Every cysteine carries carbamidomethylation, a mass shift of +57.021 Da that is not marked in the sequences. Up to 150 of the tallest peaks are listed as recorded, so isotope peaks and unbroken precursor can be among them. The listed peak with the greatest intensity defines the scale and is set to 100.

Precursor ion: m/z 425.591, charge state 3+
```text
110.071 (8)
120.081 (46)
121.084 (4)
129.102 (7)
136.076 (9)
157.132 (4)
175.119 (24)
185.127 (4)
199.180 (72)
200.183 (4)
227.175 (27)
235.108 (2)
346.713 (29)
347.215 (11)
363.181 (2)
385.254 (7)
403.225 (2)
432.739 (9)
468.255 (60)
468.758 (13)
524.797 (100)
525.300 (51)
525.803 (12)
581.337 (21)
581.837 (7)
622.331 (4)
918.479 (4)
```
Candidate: LLIAGDTLFRR (confident, 99%)
Monoisotopic mass: 1273.7507 Da
Share of listed intensity explained: 92%
Precursor neutral mass: 1273.751 Da
Order taken from the database: G5-D6, T7-R10
Interpreted peaks:
| m/z | ion |
|---|---|
| 120.081 | imm(F) |
| 121.084 | imm(F) iso1 |
| 157.132 | internal IA-CO |
| 175.119 | y(1) |
| 185.127 | internal IA |
| 199.180 | a(2) |
| 200.183 | a(2) iso1 |
| 227.175 | b(2) |
| 346.713 | y(5)^2 |
| 347.215 | y(5)^2 iso1 |
| 432.739 | y(7)^2 |
| 468.255 | y(8)^2 |
| 468.758 | y(8)^2 iso1 |
| 524.797 | y(9)^2 |
| 525.300 | y(9)^2 iso1 |
| 525.803 | y(9)^2 iso2 |
| 581.337 | y(10)^2 |
| 581.837 | y(10)^2 iso1 |
| 918.479 | y(8)-NH3 |

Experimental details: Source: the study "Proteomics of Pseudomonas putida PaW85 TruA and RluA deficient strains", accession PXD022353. Species of origin: Pseudomonas putida KT2440. The protease here was trypsin. The peptides were measured on LTQ Orbitrap XL.